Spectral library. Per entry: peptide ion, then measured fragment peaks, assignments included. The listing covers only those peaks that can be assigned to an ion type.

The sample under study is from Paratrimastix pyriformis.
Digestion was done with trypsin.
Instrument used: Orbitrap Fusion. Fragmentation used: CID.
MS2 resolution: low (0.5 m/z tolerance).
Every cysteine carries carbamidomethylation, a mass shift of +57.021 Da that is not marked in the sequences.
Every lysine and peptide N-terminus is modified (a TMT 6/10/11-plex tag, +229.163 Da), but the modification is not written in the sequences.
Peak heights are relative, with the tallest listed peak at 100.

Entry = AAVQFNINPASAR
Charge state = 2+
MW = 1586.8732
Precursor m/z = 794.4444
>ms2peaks
301.32   48 <b1>
344.30   14 <a2>
372.27   66 <b2>
443.39   11 <a3>
471.34   47 <b3>
501.36   36 <y5>
599.33   54 <b4>
615.33   26 <y6>
728.43   23 <y7 or b5-H2O>
746.40   51 <b5>
785.63   89 <precursor-H2O++>
842.52   30 <y8>
860.49   37 <b6>
973.62   41 <b7>
989.65   75 <y9>
1087.58   64 <b8>
1100.50   12 <y10-NH3>
1117.74   100 <y10>
1216.71   46 <y11>
1287.80   59 <y12>
1288.81   12 <y12 isotope>
//
Posterior probability: 99%

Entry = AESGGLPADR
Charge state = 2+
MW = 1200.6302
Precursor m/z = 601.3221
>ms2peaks
175.15   14 <y1>
301.23   15 <b1>
402.29   6 <a2>
430.26   30 <b2>
441.18   24 <y4-NH3>
458.16   12 <y4>
489.20   6 <a3>
517.21   6 <b3>
574.28   6 <b4>
592.29   31 <precursor-H2O++>
628.21   5 <y6>
631.14   15 <b5>
685.30   10 <y7>
716.34   18 <a6>
744.30   81 <b6>
772.25   35 <y8>
901.44   19 <y9>
912.31   7 <b8>
1027.54   100 <b9>
//
Posterior probability: 99%

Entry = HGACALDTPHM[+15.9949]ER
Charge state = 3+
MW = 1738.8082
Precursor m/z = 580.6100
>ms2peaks
363.69   71 <b5++>
393.74   20 <y6++>
420.26   28 <b6++>
477.76   82 <b7++>
494.97   48 <b3>
528.33   46 <b8++>
574.63   100 <precursor-H2O+++>
685.09   59 <y5>
686.28   23 <y5 isotope>
726.27   26 <b5>
783.26   18 <b12++>
901.26   25 <y7>
//
Posterior probability: 99%